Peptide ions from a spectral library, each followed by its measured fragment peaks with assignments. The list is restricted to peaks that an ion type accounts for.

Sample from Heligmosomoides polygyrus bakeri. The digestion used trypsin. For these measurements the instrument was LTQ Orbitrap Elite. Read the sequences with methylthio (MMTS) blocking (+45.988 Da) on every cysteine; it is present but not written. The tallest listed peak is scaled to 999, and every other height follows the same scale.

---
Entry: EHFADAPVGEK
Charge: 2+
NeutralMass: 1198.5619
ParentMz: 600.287
mz_values: [933.476, 786.400, 715.367, 671.275, 591.288, 535.768, 529.298, 467.202, 414.178, 396.169, 333.172, 276.154, 267.108, 249.097, 239.114, 147.110, 110.072, 102.056]
intensity_values: [992, 529, 217, 116, 634, 357, 346, 57, 322, 194, 299, 53, 999, 666, 122, 230, 99, 31]
ion: ["y9", "y8", "y7", "b6", "parent-H2O²⁺", "y10²⁺", "y5", "b4-H2O", "b3", "b3-H2O", "y3", "y2", "b2", "b2-H2O", "a2", "y1", "imm(H)", "a1"]
Chance of being right: 99%

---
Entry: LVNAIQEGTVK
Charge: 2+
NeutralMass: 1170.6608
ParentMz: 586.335
mz_values: [959.516, 942.485, 774.438, 661.352, 533.296, 404.251, 398.239, 327.202, 310.174, 299.172, 147.112, 130.085, 129.101]
intensity_values: [999, 102, 371, 311, 118, 88, 109, 164, 79, 72, 263, 91, 428]
ion: ["y9", "y9-NH3", "y7", "y6", "y5", "y4", "b4", "b3", "b3-NH3", "internal NAI", "y1", "y1-NH3", "y1-H2O"]
Chance of being right: 99%

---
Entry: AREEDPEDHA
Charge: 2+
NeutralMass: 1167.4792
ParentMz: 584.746
mz_values: [942.382, 827.355, 799.362, 698.314, 601.259, 575.746, 568.238, 549.230, 540.225, 531.216, 486.232, 479.190, 349.660, 342.141, 253.094, 227.115, 225.099, 211.119, 209.104, 110.071]
intensity_values: [762, 162, 34, 18, 999, 497, 533, 215, 378, 35, 51, 59, 17, 180, 58, 348, 48, 69, 36, 495]
ion: ["b8", "b7", "a7", "b6", "b5", "parent-H2O²⁺", "y5", "y9²⁺", "b9²⁺", "b9-H2O²⁺", "b4", "internal PEDH", "b6²⁺", "y3", "internal DH", "y2", "internal DH-CO", "b2-NH3", "y2-H2O", "imm(H)"]
Chance of being right: 99%

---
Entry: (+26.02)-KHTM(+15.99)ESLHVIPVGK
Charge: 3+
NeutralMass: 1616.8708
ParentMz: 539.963
mz_values: [1218.628, 869.420, 851.402, 805.421, 756.334, 749.468, 736.393, 732.389, 723.384, 707.879, 700.387, 663.858, 658.349, 631.859, 612.407, 609.820, 601.307, 553.277, 544.766, 534.289, 518.632, 503.742, 488.596, 475.292, 400.255, 378.671, 375.237, 350.218, 292.177, 254.150, 204.134, 197.129, 186.123, 155.117, 147.112, 130.084, 129.101, 127.122]
intensity_values: [61, 182, 91, 69, 61, 157, 62, 250, 67, 107, 125, 190, 76, 101, 278, 537, 136, 709, 150, 999, 994, 924, 87, 71, 714, 110, 425, 56, 124, 79, 647, 55, 168, 282, 273, 147, 384, 91]
ion: ["b10", "b7", "b7-H2O", "b7-CH4SO", "b6", "y7", "b13²⁺", "y13²⁺", "y13-H2O²⁺", "b12²⁺", "y13-CH4SO²⁺", "y12²⁺", "b11²⁺", "y12-CH4SO²⁺", "y6", "b10²⁺", "b10-NH3²⁺", "b9²⁺", "b9-NH3²⁺", "parent-NH3³⁺", "parent-CH4SO³⁺", "b8²⁺", "y13³⁺", "y9²⁺", "y4", "b6²⁺", "y7²⁺", "internal LHV", "b2", "internal PVG", "y2", "internal PV", "y2-H2O", "b1", "y1", "y1-NH3", "y1-H2O", "a1"]
Chance of being right: 85%

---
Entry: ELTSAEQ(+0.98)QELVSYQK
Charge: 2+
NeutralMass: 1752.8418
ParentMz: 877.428
mz_values: [1511.721, 1410.673, 1392.661, 1323.641, 1252.604, 1234.588, 1130.520, 1123.561, 1112.511, 1105.543, 1017.437, 999.426, 994.520, 977.494, 888.396, 866.461, 760.335, 756.358, 747.361, 742.327, 737.420, 631.293, 624.335, 613.282, 525.267, 502.251, 484.240, 438.235, 431.214, 417.162, 413.203, 389.167, 379.159, 344.181, 326.170, 288.119, 275.172, 243.134, 225.123, 215.138, 201.087, 189.086, 171.076, 147.112]
intensity_values: [264, 418, 55, 348, 663, 99, 56, 508, 39, 73, 113, 102, 339, 95, 76, 284, 51, 68, 49, 63, 255, 71, 318, 106, 999, 85, 165, 238, 38, 42, 159, 113, 80, 162, 263, 68, 180, 403, 101, 568, 65, 60, 85, 103]
ion: ["y13", "y12", "y12-H2O", "y11", "y10", "y10-H2O", "b10", "y9", "b10-H2O", "y9-H2O", "b9", "b9-H2O", "y8", "y8-NH3", "b8", "y7", "b7", "y13²⁺", "y13-H2O²⁺", "b7-H2O", "y6", "b6", "y5", "b6-H2O", "y4", "b5", "b5-H2O", "y3", "b4", "internal SAEQ(+0.98)", "b4-H2O", "internal TSAE", "internal SYQ", "b3", "b3-H2O", "internal SAE", "y2", "b2", "b2-H2O", "a2", "internal AE", "internal TS", "internal TS-H2O", "y1"]
Chance of being right: 99%